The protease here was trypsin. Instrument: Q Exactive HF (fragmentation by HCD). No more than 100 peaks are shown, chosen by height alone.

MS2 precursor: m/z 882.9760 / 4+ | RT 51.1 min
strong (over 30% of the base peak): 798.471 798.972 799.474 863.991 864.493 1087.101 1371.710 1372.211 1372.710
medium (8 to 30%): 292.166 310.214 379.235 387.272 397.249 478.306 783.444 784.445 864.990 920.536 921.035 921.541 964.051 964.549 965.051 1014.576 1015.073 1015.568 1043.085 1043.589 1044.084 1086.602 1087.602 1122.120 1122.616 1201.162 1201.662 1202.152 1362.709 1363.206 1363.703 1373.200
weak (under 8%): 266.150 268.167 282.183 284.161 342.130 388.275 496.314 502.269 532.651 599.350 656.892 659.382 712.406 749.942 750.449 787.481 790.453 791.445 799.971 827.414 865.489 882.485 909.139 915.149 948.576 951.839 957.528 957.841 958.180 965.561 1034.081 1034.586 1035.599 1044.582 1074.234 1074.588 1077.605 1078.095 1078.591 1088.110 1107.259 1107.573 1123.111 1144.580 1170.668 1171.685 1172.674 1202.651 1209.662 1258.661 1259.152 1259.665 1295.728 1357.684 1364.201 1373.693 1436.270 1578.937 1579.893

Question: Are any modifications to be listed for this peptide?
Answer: No.

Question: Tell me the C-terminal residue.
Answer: R = arginine.

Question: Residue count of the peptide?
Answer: A total of 33 residues.

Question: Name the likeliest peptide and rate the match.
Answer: PLVSVYKPEDGTASGTSLMPSVFLSPLRPDLVR (confident, 99%)

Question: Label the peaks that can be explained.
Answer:
y3 +LVR	387.272
y5 +PD	599.350
y11²⁺	656.892
y13²⁺ +SV	749.942
y14²⁺ +P	798.471
y14³⁺	532.651
y15²⁺ +M	863.991
y16²⁺ +L	920.536
y17²⁺ +S	964.051
y18²⁺ +T	1014.576
y19²⁺ +G	1043.085
y20²⁺ +S	1086.602
y21²⁺ +A	1122.120
y23²⁺ +GT	1201.162
y24²⁺ +D	1258.661
y26²⁺ +PE	1371.710
b3 +PLV	310.214
b4 +S	397.249
b5 +V	496.314
b6 +Y	659.382
b7 +K	787.481
y8-NH3	948.576
y9-NH3	1035.599
y19-H2O²⁺	1034.081
y19-NH3²⁺	1034.586
y20-H2O²⁺	1077.605
y26-H2O²⁺	1362.709
b4-H2O	379.235
b5-H2O	478.306
int. PSV-H2O	266.150
int. PSV	284.161
int. YK	292.166
int. PED	342.130
y3 isotope	388.275
y13²⁺ isotope	750.449
y14²⁺ isotope	798.972
y14²⁺ 2nd isotope	799.474
y14²⁺ 3rd isotope	799.971
y15²⁺ isotope	864.493
y15²⁺ 2nd isotope	864.990
y15²⁺ 3rd isotope	865.489
y16²⁺ isotope	921.035
y16²⁺ 2nd isotope	921.541
y17²⁺ isotope	964.549
y17²⁺ 2nd isotope	965.051
y17²⁺ 3rd isotope	965.561
y18²⁺ isotope	1015.073
y18²⁺ 2nd isotope	1015.568
y19²⁺ isotope	1043.589
y19²⁺ 2nd isotope	1044.084
y19²⁺ 3rd isotope	1044.582
y20²⁺ isotope	1087.101
y20²⁺ 2nd isotope	1087.602
y20²⁺ 3rd isotope	1088.110
y21²⁺ isotope	1122.616
y21²⁺ 2nd isotope	1123.111
y23²⁺ isotope	1201.662
y24²⁺ isotope	1259.152
y24²⁺ 2nd isotope	1259.665
y26-H2O²⁺ isotope	1363.206
y26-H2O²⁺ 2nd isotope	1363.703
y26-H2O²⁺ 3rd isotope	1364.201
y26²⁺ isotope	1372.211
y26²⁺ 2nd isotope	1372.710
y26²⁺ 3rd isotope	1373.200

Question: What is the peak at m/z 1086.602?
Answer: m/z 1086.602 is labelled y20²⁺, which refers to the last 20 residues (SGTSLMPSVFLSPLRPDLVR), charge 2+.

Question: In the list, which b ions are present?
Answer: b3, b4, b5, b6 and b7.

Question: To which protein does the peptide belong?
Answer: Ribosomal protein RPL4 (TGVEG_309120, A0A125YJY9), residues 38 to 70; the same sequence is also encoded elsewhere (other genes: 1).

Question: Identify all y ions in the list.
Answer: y3, y5, y11, y13, y14, y15, y16, y17, y18, y19, y20, y21, y23, y24 and y26.